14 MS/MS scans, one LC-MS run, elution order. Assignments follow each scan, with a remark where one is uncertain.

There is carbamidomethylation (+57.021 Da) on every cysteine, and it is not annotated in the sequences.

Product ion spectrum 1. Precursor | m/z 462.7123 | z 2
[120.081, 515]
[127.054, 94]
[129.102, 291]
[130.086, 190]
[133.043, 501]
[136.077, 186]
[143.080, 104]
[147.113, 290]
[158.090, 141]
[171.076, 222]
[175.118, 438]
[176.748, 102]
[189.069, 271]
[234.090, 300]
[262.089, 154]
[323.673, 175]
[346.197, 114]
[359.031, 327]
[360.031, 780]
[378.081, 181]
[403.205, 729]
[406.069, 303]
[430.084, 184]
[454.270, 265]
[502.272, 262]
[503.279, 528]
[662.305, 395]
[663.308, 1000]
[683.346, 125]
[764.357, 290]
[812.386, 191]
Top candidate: unknown

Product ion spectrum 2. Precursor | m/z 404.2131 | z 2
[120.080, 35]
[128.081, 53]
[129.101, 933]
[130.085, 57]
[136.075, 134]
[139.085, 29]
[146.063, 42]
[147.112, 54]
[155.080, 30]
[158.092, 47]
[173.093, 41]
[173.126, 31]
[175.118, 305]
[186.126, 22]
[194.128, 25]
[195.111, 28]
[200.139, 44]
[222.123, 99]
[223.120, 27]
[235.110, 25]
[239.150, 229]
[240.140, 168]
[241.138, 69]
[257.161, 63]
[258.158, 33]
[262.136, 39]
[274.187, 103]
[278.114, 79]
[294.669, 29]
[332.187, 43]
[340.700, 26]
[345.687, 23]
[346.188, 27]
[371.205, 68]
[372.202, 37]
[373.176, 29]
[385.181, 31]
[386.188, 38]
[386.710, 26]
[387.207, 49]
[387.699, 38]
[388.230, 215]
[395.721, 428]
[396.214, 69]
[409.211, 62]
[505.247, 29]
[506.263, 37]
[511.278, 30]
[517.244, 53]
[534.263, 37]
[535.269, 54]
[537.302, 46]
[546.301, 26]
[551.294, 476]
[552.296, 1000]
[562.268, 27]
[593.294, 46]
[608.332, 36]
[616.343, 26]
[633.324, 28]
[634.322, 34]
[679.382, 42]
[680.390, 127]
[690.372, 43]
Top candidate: not identified

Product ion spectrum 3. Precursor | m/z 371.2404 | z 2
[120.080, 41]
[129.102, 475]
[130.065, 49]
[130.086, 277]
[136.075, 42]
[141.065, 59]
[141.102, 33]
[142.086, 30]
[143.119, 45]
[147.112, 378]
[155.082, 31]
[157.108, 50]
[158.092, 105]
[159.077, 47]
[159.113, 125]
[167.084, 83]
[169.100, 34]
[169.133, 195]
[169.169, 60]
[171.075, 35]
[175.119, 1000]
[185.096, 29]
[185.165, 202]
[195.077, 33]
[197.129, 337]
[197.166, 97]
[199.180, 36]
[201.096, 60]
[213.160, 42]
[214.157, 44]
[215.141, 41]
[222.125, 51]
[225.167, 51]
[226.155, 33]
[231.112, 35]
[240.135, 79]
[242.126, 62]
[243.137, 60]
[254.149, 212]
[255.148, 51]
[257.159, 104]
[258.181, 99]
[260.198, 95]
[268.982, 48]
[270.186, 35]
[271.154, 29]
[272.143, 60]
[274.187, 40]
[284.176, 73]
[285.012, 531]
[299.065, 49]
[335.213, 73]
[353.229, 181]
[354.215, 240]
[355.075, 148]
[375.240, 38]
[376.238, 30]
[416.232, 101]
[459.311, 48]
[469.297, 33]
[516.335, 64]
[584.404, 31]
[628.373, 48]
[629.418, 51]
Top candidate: KPGKGVR
Posterior probability: 25%
Other contenders: anything else, 75%
What each peak is: 175.12 [y1 +R], 274.19 [y2 +V], 459.31 [y4 +KG], 516.34 [y5 +G], 226.16 [b2 +KP], 157.11 [y1-H2O], 158.09 [y1-NH3], 257.16 [y2-NH3]

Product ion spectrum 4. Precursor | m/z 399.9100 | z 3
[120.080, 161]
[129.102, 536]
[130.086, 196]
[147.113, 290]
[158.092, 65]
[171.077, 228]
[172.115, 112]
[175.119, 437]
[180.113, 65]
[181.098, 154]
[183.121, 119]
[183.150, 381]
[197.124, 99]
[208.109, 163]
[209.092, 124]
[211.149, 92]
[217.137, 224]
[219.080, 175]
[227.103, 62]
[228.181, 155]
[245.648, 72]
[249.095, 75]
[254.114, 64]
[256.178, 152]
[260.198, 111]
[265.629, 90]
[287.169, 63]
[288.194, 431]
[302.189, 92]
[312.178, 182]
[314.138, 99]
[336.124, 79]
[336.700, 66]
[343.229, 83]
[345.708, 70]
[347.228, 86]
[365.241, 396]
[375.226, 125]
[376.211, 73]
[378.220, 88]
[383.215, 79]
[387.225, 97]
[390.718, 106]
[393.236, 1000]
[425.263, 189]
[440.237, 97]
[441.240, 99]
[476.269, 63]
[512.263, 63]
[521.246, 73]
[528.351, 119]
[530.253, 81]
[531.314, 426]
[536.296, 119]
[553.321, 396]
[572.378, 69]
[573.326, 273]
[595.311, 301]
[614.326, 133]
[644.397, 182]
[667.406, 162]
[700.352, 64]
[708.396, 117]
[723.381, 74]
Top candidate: no reliable match

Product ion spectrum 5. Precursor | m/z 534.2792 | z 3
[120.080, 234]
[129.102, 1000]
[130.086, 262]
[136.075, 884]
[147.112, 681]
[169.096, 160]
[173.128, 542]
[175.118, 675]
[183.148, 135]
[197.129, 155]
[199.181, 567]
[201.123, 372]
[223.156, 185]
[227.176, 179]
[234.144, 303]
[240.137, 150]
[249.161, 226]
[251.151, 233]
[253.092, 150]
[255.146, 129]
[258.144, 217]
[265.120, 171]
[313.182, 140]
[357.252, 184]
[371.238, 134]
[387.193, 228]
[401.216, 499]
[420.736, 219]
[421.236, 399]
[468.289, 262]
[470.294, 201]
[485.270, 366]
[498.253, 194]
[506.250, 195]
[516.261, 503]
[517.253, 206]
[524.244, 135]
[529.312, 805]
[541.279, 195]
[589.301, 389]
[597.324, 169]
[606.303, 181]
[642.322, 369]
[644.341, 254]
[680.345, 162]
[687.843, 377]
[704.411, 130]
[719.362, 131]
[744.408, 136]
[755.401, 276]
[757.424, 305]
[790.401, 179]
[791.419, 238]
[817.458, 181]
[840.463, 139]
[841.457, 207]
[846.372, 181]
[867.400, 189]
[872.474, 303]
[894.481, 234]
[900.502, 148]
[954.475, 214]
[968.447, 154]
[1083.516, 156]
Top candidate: ILYESTHLDPERK
Posterior probability: 90%
Modified residues: none | Calculated mass: 1599.8257 Da | Mass error: -6.2 ppm | Explained intensity: 32%
What each peak is: 147.11 [y1 +K], 529.31 [y4 +PER], 644.34 [y5 +D], 757.42 [y6 +L], 894.48 [y7 +H], 687.84 [y11++], 227.18 [b2 +IL], 129.10 [y1-H2O], 130.09 [y1-NH3], 719.36 [b12-NH3++], 199.18 [a2], 136.08 [immonium Y]

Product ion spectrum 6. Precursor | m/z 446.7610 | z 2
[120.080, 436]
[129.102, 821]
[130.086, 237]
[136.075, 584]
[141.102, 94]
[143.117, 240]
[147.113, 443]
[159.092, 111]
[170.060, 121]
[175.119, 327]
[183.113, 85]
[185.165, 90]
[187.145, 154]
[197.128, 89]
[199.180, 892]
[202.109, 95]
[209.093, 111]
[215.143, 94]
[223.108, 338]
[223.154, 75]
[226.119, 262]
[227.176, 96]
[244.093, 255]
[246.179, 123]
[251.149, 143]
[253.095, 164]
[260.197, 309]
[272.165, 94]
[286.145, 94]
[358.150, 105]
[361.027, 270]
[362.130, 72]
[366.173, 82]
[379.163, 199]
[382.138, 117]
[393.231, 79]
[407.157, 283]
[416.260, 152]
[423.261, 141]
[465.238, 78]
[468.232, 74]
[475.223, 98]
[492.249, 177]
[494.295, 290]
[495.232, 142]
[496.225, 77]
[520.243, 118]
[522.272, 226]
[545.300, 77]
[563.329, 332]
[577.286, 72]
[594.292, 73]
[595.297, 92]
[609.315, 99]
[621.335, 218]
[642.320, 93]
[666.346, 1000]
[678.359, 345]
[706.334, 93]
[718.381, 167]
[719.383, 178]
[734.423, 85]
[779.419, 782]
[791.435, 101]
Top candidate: IIGDTFVK
Posterior probability: 80%
Other contenders: IIGDAYLK, 10%
The fragments do not clearly separate these candidates.
What each peak is, taking the likeliest candidate: 147.11 [y1 +K], 246.18 [y2 +V], 494.30 [y4 +TF], 609.32 [y5 +D], 666.35 [y6 +G], 779.42 [y7 +I], 227.18 [b2 +II], 129.10 [y1-H2O], 130.09 [y1-NH3], 199.18 [a2], 120.08 [immonium F]

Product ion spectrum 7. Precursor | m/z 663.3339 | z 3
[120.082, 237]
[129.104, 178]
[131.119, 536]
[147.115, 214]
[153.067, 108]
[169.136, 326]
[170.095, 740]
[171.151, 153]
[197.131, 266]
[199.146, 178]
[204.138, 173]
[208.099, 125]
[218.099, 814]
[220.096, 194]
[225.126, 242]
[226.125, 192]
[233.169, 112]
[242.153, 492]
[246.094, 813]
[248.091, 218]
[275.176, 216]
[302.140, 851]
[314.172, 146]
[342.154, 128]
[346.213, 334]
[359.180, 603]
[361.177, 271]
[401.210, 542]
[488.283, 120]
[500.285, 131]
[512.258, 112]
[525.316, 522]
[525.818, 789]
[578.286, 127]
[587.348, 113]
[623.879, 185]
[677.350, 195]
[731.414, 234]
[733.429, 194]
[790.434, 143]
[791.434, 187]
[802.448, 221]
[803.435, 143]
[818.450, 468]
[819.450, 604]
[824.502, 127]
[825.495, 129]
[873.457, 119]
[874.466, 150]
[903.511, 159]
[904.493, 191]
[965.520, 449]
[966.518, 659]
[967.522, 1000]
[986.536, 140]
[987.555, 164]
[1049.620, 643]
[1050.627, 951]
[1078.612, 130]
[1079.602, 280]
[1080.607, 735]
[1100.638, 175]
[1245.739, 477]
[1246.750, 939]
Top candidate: no peptide assigned

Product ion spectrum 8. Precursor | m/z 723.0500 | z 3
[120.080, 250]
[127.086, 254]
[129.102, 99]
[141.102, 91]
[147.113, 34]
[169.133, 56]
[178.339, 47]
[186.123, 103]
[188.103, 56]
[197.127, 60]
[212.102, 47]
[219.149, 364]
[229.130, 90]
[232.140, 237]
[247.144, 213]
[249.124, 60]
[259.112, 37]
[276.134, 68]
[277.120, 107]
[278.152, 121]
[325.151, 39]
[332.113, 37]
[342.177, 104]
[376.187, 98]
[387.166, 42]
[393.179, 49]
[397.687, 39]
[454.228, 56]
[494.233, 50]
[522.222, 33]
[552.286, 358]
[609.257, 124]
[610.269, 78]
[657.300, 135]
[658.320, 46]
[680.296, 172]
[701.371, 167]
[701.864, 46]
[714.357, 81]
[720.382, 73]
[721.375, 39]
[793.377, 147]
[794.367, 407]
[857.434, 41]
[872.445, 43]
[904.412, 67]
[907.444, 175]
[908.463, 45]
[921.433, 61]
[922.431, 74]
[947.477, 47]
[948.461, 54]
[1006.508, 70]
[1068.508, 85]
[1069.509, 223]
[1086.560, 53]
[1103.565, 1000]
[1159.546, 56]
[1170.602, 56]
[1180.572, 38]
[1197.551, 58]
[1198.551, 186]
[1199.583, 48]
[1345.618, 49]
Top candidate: unknown
Some peaks fit a peptide that may have been co-isolated: VFEFQLASEDMK (2+), giving 147.11 [y1], 247.14 [b2], 278.15 [y2], 376.19 [b3], 393.18 [y3], 522.22 [y4], 609.26 [y5], 680.30 [y6], 793.38 [y7], 921.43 [y8], 1068.51 [y9], 1197.55 [y10]

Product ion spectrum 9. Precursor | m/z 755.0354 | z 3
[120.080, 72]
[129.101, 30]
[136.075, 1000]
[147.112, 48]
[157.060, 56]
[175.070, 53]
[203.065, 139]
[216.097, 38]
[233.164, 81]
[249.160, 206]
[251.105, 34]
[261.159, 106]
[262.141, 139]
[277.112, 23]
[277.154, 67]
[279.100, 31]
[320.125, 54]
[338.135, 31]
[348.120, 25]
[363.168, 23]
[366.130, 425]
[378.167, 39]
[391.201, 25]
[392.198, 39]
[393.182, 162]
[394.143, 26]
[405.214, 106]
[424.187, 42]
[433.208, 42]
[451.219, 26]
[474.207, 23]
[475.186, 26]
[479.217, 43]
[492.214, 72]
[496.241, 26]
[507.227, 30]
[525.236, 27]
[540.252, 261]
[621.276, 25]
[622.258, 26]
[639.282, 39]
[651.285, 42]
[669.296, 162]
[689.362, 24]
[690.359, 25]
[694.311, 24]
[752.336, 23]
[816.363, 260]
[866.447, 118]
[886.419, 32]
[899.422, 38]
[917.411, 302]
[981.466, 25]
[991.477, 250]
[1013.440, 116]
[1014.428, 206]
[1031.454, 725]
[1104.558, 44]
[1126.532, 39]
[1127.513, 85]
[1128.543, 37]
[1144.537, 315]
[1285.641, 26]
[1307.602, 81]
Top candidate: no reliable match

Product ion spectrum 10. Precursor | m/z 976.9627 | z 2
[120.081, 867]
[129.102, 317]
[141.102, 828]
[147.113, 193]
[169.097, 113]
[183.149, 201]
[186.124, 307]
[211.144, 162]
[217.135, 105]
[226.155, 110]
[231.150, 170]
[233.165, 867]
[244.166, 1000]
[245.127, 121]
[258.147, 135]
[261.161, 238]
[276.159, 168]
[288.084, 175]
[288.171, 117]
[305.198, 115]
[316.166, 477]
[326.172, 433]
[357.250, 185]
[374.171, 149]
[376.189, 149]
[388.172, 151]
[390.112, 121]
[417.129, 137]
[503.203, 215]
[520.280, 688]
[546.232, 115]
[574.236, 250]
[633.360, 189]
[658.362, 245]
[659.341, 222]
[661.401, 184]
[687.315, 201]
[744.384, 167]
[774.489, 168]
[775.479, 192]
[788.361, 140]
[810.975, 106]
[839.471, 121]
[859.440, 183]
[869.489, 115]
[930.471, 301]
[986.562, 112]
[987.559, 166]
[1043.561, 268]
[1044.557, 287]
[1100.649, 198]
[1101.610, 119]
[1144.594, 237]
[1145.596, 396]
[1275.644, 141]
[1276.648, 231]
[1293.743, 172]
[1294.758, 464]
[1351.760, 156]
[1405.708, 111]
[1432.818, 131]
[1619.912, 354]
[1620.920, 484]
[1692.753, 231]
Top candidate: no peptide assigned
Some peaks fit a peptide that may have been co-isolated: FLDGDEMTLADCNLLPK (2+), giving 147.11 [y1], 244.17 [y2], 261.16 [b2], 357.25 [y3], 376.19 [b3], 859.44 [y7], 930.47 [y8], 1043.56 [y9], 1275.64 [y11]

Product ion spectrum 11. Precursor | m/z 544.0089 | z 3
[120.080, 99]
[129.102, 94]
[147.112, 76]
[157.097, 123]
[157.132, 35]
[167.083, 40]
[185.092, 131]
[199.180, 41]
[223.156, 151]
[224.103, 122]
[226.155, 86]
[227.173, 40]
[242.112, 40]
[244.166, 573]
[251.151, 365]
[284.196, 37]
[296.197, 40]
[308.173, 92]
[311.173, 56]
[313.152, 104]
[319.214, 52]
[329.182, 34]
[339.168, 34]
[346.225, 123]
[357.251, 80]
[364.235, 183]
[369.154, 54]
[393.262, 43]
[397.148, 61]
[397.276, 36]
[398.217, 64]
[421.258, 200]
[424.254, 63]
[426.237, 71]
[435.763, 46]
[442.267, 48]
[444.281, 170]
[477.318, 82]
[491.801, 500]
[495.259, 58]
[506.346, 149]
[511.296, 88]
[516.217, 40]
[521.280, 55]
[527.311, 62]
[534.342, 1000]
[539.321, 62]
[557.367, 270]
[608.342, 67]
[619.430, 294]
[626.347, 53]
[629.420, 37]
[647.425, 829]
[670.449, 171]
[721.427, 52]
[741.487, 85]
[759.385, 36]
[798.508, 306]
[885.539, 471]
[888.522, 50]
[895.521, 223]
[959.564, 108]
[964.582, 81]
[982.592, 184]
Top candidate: no peptide assigned

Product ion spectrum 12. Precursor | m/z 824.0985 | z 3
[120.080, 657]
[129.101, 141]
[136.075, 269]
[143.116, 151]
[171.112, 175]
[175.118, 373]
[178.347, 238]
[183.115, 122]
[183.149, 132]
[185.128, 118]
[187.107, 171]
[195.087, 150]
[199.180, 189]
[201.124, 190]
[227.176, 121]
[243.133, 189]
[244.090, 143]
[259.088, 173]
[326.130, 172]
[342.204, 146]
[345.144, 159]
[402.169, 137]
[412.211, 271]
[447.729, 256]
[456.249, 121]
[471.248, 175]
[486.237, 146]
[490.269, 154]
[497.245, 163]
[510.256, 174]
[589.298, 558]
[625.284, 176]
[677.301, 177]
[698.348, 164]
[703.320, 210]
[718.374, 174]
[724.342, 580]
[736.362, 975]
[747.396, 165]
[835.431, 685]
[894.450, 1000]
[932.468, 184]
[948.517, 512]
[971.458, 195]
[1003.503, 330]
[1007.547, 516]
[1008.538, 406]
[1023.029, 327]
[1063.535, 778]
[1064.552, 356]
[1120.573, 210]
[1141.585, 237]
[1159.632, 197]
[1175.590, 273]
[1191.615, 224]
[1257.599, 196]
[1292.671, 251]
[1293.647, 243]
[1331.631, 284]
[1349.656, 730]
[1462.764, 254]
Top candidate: no confident match

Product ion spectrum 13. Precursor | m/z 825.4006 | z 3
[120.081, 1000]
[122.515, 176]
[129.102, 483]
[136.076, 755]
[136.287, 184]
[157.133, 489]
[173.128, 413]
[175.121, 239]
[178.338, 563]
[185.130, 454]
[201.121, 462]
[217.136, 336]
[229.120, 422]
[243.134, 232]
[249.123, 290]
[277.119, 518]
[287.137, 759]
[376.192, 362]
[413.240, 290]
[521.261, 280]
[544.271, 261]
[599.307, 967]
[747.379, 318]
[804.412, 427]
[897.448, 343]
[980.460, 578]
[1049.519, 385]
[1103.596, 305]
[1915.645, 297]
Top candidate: not identified

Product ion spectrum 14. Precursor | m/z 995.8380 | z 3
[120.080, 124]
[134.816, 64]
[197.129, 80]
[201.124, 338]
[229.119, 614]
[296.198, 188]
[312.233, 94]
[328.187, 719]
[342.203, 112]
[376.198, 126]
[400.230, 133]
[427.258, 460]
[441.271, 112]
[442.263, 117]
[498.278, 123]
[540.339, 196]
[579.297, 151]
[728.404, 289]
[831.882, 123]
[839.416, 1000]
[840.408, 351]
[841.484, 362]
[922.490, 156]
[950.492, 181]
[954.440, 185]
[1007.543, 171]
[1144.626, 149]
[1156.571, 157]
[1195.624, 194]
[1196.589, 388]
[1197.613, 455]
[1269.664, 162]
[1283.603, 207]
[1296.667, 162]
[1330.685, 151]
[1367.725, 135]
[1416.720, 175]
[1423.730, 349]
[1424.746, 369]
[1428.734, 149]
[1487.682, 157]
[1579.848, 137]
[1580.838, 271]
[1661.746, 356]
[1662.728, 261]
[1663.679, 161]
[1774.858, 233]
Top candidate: unidentified

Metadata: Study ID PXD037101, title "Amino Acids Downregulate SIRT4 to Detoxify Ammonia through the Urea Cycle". The sample material stems from Mus musculus. The study asks how amino acids regulate ammonia removal and shows that SIRT4 removes lysine carbamylation from ornithine transcarbamylase (OTC K307) to inactivate it. These two runs are carbamyl-lysine-enriched peptide analyses of mouse liver, used to screen for carbamylated proteins. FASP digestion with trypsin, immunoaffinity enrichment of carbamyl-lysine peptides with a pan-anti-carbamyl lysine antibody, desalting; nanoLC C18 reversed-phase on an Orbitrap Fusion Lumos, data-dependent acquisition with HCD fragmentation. Proteins were cut into peptides with trypsin. Spectra from Orbitrap Fusion Lumos, fragmentation method HCD.